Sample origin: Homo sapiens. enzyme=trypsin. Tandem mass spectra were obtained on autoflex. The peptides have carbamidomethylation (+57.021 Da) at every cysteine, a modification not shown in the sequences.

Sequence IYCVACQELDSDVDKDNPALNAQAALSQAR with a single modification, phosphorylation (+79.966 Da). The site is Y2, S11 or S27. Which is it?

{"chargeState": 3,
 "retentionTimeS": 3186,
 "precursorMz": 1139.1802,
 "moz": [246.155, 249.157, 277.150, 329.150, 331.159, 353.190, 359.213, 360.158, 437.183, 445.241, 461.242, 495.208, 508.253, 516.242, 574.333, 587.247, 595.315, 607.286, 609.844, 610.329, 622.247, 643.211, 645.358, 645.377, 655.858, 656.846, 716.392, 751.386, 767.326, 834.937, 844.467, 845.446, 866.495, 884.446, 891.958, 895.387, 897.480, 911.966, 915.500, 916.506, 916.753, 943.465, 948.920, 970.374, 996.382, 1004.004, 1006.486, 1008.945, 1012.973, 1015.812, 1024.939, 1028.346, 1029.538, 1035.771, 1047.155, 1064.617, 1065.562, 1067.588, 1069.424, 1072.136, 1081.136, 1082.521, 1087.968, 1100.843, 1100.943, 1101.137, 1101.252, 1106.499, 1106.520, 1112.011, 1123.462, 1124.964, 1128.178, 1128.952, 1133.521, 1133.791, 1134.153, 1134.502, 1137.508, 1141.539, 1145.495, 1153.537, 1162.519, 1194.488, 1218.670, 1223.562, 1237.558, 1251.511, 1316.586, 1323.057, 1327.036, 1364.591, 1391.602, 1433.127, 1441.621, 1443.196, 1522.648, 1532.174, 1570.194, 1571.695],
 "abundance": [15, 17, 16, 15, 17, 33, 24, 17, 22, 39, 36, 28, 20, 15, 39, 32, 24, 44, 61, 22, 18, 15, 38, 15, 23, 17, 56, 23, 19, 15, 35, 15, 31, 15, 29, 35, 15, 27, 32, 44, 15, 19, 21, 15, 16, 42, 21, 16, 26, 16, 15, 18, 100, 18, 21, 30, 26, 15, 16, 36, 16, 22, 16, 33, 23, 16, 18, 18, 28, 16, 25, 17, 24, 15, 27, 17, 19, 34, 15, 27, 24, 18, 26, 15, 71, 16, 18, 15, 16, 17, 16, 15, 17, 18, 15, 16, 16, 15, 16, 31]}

Ion(s) b3 at 437.183, b5 at 607.286 and b7 at 895.387: match for S11, no match for Y2. S11 fits y5 at 574.333, y7 at 716.392 and y10 at 1029.538; the alternative, S27, fails to. Site assignment: S11 (IYCVACQELDS(+79.97)DVDKDNPALNAQAALSQAR).

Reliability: very strong, 99%
Explained peaks: y2 (246.16); a2 (249.16); b2 (277.15); b3 (437.18); y4 (461.24); y5 (574.33); internal-PALNAQ (595.32); b5 (607.29); y6 (645.36); y13++ (655.86); y7 (716.39); b6 (767.33); y8 (844.47); y17++ (891.96); b7 (895.39); y9-H2O (897.48); y9 (915.50); b16++ (996.38); y10 (1029.54); y20++ (1082.52); prec-H3PO4+++ (1106.52); b19-NH3++ (1128.95); prec-NH3+++ (1133.52); b9 (1137.51); b22-H3PO4++ (1237.56); y24-NH3++ (1316.59); y28++ (1570.19)